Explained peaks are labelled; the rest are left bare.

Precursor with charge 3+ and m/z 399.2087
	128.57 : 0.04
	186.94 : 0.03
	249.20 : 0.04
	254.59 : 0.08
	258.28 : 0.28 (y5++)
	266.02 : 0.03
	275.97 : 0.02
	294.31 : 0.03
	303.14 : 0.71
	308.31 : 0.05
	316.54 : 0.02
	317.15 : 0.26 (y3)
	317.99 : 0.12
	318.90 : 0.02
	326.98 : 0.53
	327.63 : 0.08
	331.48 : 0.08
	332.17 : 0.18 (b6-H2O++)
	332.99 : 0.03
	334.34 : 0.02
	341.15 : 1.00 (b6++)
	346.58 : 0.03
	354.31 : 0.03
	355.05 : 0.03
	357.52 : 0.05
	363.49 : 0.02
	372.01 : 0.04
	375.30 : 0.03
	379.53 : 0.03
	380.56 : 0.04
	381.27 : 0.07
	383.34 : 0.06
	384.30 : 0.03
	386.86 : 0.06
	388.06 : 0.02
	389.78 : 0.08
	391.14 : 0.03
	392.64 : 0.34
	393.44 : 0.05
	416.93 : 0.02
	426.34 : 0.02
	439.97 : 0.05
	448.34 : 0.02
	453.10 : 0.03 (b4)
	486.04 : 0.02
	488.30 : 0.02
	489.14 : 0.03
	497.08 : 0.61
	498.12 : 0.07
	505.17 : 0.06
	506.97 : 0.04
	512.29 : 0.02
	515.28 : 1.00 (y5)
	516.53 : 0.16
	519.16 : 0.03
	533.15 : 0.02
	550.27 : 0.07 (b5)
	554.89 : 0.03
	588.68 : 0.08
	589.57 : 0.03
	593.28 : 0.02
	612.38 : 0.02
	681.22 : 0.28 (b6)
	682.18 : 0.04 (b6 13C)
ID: SVHEPMPTGLK (99%)
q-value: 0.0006
Organism: Desulfovibrio falkowii
Residues whose order the peaks leave open: S1-E4, P7-T8, G9-K11

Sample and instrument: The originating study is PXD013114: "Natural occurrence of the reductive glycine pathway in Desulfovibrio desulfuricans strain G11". The specimen is from Desulfovibrio falkowii. Sample details: strain: G11 (DSM 7057); material: cells; medium: heterotrophic (acetate/H2/CO2/sulphate); time: late exponential phase. The protein sample was treated with trypsin for digestion. Instrument and fragmentation method: LTQ Orbitrap, CID. Fragment tolerance: 0.5 m/z.